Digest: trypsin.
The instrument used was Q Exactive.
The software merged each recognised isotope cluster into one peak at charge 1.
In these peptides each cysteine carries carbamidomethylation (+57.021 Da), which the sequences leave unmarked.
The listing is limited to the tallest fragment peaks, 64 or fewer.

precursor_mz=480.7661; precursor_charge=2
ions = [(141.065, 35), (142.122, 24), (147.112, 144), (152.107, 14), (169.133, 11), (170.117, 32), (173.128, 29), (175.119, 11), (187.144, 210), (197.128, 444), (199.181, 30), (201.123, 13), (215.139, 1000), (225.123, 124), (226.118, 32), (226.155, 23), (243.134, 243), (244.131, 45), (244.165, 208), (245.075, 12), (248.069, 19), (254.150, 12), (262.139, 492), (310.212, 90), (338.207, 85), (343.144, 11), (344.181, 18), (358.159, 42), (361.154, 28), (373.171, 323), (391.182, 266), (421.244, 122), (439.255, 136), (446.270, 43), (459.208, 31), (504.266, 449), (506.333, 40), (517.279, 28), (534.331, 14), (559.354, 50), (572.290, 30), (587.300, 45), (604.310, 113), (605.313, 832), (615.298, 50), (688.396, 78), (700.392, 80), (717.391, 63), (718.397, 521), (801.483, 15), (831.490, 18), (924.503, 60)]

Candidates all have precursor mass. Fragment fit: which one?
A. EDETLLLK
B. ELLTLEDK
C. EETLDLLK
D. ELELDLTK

The answer is ELLTLEDK, option B. b and y ions that find a matching peak: 3 for A, 7 for B, 2 for C and 4 for D.

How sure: high, 99%
What each peak is:
147.112 → y1+
215.139 → a2+
225.123 → b2-H2O+
243.134 → b2+
244.131 → y2-H2O+
245.075 → int ED
262.139 → y2+
338.207 → b3-H2O+
344.181 → int TLE
358.159 → int LED
373.171 → y3-H2O+
391.182 → y3+
439.255 → b4-H2O+
459.208 → int TLED
504.266 → y4+
587.300 → y5-H2O+
605.313 → y5+
700.392 → y6-H2O+
718.397 → y6+